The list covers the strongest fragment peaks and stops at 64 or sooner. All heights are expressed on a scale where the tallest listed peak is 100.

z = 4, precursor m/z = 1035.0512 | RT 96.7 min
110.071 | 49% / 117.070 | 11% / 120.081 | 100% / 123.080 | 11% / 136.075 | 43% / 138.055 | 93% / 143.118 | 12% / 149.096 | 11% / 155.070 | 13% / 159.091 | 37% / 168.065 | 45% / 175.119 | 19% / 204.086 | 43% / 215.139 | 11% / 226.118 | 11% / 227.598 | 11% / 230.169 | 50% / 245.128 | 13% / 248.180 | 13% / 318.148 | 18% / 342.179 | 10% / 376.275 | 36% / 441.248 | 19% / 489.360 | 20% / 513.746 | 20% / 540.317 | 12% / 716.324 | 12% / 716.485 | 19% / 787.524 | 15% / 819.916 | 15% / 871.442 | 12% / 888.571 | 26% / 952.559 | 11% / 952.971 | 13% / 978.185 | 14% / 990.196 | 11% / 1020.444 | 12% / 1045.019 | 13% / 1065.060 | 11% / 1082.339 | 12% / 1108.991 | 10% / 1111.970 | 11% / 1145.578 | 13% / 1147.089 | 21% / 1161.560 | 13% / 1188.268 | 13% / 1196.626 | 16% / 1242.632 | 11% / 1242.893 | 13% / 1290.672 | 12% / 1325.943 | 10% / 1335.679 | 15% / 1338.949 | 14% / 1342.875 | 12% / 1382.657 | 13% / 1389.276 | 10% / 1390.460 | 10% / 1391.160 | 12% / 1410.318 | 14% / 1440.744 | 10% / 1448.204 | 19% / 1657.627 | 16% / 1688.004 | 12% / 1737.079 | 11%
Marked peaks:
  376.275 y1+ +K(tmt)
  489.360 y2+ +L
  716.485 y4+ +NI
  787.524 y5+ +A
  888.571 y6+ +T
  513.746 b7++
  716.324 b10++ +FEE
  1045.019 b13++ +WNK(tmt)
  1391.160 b19++
  1382.657 b19-NH3++
  110.071 imm(H)
  120.081 imm(F)
  159.091 imm(W)
  230.169 whole tag
Putative IDs:
1. (tmt)-HEEMAQAFEEWNK(tmt)TELDSFLIEITANILK(tmt): 90%
Mods: a TMT 6/10/11-plex tag on the N-terminus, a TMT 6/10/11-plex tag on K13 and a TMT 6/10/11-plex tag on K29; Elemental formula: C179[13C]12H297N40[15N]3O56S; Precursor error: +0.2 ppm; Bond coverage: 9 of 28; Protein match: 6-phosphogluconate dehydrogenase, decarboxylating (Pgd, Q9DCD0); Protein positions: 213-241; Measured neutral mass: 4136.176 Da

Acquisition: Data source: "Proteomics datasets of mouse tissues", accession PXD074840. organism=Mus musculus. Conditions of this sample: strain: C57BL/6N; sex: male and female mixed in TMT set. The digesting enzyme was trypsin. Measured on Orbitrap Exploris 240 (HCD).